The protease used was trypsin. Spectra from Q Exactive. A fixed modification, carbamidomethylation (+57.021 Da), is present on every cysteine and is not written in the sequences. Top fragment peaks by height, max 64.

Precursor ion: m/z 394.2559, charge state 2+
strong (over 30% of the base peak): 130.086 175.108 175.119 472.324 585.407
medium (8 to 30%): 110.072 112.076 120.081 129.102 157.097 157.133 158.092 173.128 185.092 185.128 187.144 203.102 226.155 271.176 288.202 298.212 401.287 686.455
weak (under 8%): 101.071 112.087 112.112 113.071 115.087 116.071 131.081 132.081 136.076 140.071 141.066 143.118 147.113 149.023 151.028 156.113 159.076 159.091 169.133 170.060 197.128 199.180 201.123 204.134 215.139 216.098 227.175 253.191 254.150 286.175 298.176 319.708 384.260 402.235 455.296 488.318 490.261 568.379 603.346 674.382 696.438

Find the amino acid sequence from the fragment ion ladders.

Precursor at m/z 394.2559 and 2+, hence neutral mass 786.497 Da.

The y ions, taken from the C-terminus, build up from water plus a proton (19.018):
y1 175.119: +156.101 = R
y2 288.202: +113.083 = L/I
y3 401.287: +113.085 = L/I
y4 472.324: +71.037 = A
y5 585.407: +113.083 = L/I
y6 686.455: +101.048 = T
Whole peptide (MH+) minus the last y ion: 101.05 = T

So the match is TTLALLR, and its mass works out to 786.496 Da. Caveat: nothing in these steps tells L from I.

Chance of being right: 0.99
What each peak is: 175.12 y1 | 288.20 y2 | 401.29 y3 | 472.32 y4 | 585.41 y5 | 686.46 y6 | 203.10 b2 | 158.09 y1-NH3 | 271.18 y2-NH3 | 384.26 y3-NH3 | 455.30 y4-NH3 | 568.38 y5-NH3 | 185.09 b2-H2O | 298.18 b3-H2O | 175.11 a2 | 157.13 internal-LA-CO | 185.13 internal-LA | 187.14 internal-TL-CO | 197.13 internal-TL-H2O | 199.18 internal-LL-CO | 215.14 internal-TL | 227.18 internal-LL | 286.18 internal-TLA | 298.21 internal-LAL | 112.09 imm(R-NH3)